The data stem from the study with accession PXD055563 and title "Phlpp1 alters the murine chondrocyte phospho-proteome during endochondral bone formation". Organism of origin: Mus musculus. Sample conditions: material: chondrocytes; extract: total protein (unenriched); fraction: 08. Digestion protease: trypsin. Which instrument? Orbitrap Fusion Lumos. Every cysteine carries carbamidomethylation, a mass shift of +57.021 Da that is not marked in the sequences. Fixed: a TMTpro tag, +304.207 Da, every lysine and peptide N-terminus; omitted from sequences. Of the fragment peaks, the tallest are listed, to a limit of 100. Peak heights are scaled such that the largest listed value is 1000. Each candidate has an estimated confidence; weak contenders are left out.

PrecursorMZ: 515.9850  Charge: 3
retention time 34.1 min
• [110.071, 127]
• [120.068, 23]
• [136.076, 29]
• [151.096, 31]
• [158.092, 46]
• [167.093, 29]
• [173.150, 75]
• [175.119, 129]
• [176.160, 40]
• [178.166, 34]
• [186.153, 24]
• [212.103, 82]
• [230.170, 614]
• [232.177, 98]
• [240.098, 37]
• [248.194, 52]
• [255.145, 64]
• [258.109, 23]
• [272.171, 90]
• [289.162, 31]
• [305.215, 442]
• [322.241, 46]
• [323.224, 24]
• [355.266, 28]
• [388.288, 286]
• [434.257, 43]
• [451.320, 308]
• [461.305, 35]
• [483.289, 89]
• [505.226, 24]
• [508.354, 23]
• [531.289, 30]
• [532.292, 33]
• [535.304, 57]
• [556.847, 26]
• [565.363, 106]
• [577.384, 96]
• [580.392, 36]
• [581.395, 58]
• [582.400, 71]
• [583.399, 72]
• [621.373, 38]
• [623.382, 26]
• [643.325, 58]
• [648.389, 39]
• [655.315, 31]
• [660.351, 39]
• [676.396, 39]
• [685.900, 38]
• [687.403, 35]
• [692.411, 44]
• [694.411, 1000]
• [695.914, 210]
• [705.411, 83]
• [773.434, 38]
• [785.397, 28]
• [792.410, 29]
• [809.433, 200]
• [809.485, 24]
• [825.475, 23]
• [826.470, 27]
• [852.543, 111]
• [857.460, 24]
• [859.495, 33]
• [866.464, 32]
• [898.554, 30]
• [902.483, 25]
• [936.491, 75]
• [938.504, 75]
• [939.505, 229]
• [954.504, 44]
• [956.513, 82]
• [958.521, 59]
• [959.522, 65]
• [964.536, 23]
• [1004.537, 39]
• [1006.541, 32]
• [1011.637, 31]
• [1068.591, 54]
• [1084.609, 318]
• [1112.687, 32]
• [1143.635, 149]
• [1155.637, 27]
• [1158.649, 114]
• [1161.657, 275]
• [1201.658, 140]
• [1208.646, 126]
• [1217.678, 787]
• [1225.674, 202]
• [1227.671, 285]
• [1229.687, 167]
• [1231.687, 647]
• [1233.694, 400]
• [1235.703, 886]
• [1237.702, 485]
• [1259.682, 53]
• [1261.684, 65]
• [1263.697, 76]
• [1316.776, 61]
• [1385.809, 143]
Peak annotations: y1+ = 175.119; y2+ = 272.171; y5+ = 898.554; y6+ = 1011.637; y7+ = 1112.687; y7++ = 556.847; b1+ = 434.257; b2+ = 535.304; b3+ = 648.389; b4+ = 705.411; y1-NH3+ = 158.092; y2-NH3+ = 255.145; b4-H2O+ = 687.403; imm(H) = 110.071; intact tag = 305.215
Shortlist:
* ETLGHKPR	90%
Formula: C56[13C]14H118N16[15N]4O18
Calculated mass: 1544.9284 Da
Bond coverage: 6 of 7
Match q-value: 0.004
Protein: Dolichyl-diphosphooligosaccharide--protein glycosyltransferase subunit STT3B (Stt3b, Q3TDQ1)
Protein positions: 776-783
Organism: Mus musculus
Order taken from the database: H5-K6